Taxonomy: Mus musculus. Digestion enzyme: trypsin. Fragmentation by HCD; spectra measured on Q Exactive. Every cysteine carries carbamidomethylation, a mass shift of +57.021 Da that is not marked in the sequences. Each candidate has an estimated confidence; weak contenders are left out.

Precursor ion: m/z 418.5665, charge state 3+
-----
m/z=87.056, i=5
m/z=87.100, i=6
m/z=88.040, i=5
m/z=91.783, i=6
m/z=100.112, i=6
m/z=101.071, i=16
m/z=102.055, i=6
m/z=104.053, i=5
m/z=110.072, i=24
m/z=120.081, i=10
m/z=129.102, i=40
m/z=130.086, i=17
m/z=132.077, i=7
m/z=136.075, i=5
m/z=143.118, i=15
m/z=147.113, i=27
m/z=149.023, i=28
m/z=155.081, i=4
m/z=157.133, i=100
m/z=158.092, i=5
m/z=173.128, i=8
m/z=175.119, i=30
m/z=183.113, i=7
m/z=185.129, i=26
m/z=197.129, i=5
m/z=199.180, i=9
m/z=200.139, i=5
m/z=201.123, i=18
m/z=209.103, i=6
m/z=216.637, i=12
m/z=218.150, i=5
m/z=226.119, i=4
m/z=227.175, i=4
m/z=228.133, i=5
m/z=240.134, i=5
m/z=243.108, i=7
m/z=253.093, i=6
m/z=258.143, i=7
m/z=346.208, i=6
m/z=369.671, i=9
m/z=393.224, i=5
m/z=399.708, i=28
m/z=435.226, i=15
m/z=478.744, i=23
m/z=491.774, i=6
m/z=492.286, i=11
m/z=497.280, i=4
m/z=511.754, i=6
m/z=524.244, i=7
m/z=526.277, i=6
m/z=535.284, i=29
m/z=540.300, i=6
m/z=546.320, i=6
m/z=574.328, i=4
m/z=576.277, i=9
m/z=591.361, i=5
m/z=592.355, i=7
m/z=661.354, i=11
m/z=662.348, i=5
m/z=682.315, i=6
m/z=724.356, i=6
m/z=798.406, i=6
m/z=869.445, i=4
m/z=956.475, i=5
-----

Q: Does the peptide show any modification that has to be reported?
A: No, none.

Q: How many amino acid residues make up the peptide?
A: Residues: 12.

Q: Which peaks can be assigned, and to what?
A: {"imm D": 88.040, "imm Q": 101.071, "imm H": 110.072, "y1-H2O": 129.102, "y1-NH3": 130.086, "y1": 147.113, "a2": 157.133, "int LS-CO": 173.128, "int LS-H2O": 183.113, "b2": 185.129, "int LL-CO": 199.180, "int LS": 201.123, "int AH": 209.103, "int LL": 227.175, "int HD": 253.093, "y2-NH3": 258.143, "y3": 346.208, "y7²⁺": 399.708, "y8²⁺": 435.226, "y9²⁺": 478.744, "y10-H2O²⁺": 526.277, "y10²⁺": 535.284, "y5": 546.320, "y6": 661.354, "y7": 798.406, "y8": 869.445, "y9": 956.475}

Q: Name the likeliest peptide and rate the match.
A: ALLSAHDTVAQK
Match probability: 0.99

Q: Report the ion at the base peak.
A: What appears at m/z 157.133 is a2, namely the first 2 residues (AL), charge 1+, minus CO.